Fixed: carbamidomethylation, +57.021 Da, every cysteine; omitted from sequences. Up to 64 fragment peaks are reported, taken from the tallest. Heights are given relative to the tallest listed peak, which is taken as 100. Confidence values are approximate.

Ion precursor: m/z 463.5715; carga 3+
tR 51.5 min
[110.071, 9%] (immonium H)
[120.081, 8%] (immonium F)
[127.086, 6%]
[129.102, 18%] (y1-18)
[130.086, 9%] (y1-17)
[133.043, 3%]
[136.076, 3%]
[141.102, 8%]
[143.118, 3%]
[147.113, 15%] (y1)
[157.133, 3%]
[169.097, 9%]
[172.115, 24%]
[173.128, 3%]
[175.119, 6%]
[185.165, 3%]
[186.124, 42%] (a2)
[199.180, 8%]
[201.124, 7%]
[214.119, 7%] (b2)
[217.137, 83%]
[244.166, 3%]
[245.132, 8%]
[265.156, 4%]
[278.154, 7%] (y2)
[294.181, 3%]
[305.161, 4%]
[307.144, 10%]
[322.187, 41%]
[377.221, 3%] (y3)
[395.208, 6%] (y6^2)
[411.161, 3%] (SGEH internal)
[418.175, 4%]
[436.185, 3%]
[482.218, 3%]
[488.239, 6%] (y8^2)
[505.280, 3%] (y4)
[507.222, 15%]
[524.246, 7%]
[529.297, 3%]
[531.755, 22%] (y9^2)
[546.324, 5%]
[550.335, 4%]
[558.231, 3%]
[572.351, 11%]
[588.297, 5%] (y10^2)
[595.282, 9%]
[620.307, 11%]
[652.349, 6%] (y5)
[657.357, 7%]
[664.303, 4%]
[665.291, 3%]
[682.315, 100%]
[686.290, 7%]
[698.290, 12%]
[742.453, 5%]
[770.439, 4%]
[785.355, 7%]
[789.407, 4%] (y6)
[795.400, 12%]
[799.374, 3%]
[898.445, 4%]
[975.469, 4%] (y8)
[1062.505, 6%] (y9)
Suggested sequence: NVISGEHFQVMK, very high, 99%
Formula: C61H97N17O18S
Monoisotopic mass: 1387.6918 Da
Precursor error: +0.6 ppm
Share of listed intensity explained: 27%
Bond coverage: 9 of 11
Stretches of unproven order: N1-V2, G5-E6
Looks chimeric with: MISASDFR, charge 2, m/z 463.72; its peaks: y1 at 175.119; b2 at 245.132; y2 at 322.187; y4 at 524.246; y5 at 595.282; y6 at 682.315; y7 at 795.400

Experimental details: Proteins were subjected to digestion with trypsin. Fragmentation by HCD; spectra measured on Orbitrap Exploris 480.